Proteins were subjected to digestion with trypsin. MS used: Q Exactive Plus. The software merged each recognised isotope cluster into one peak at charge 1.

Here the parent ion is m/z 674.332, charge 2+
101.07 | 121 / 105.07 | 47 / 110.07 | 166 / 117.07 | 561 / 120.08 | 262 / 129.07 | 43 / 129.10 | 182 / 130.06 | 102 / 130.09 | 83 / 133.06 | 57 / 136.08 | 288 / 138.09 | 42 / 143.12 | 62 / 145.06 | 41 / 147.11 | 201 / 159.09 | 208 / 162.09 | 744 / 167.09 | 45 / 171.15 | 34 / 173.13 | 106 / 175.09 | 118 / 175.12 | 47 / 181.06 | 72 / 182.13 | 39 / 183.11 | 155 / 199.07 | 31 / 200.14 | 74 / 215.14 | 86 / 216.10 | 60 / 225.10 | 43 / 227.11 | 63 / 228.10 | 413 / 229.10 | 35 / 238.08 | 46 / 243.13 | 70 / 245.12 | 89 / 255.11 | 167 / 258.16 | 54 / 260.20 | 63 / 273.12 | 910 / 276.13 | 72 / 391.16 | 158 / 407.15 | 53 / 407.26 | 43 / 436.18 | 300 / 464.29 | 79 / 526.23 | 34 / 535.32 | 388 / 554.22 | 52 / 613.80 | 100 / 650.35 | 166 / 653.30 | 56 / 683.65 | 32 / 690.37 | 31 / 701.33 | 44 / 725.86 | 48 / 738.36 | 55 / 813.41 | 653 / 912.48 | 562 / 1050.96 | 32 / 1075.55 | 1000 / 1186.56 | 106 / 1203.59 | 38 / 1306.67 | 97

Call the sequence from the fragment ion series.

The neutral mass of the precursor (m/z 674.332, 2+) is 1346.649 Da.

y ladder, read from the C-terminal end, beginning with water plus a proton (19.018):
y1 147.11: +128.09 = K
y2 260.20: +113.09 = L/I
y3 407.26: +147.06 = F
y4 464.29: +57.03 = G
y5 535.32: +71.03 = A
y6 650.35: +115.03 = D
y7 813.41: +163.06 = Y
y8 912.48: +99.07 = V
y9 1075.55: +163.07 = Y
y10 1203.59: +128.04 = Q
Taking the last y ion from MH+ leaves 144.07 = S with the terminal +57.02

b-ion series, N-terminus onward, starting at 1.007 (a proton):
b1 145.06: +144.05 = S with the terminal +57.02
b2 273.12: +128.06 = Q
b3 436.18: +163.06 = Y

Result: (cam)-SQYVYDAGFIK, 1346.651 Da (calculated). The mass differences alone cannot distinguish L from I.

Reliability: 85%
Explained peaks: 147.11 (y1 +K), 260.20 (y2 +I), 407.26 (y3 +F), 464.29 (y4 +G), 535.32 (y5 +A), 650.35 (y6 +D), 813.41 (y7 +Y), 912.48 (y8 +V), 1075.55 (y9 +Y), 1203.59 (y10 +Q), 145.06 (b1 +(cam)-S), 273.12 (b2 +Q), 436.18 (b3 +Y), 129.10 (y1-H2O), 130.09 (y1-NH3), 1186.56 (y10-NH3), 255.11 (b2-H2O), 117.07 (a1), 245.12 (a2), 129.07 (int(AG)), 276.13 (int(AGF)), 391.16 (int(DAGF)), 407.15 (int(YDAG)), 101.07 (imm(Q)), 120.08 (imm(F)), 136.08 (imm(Y))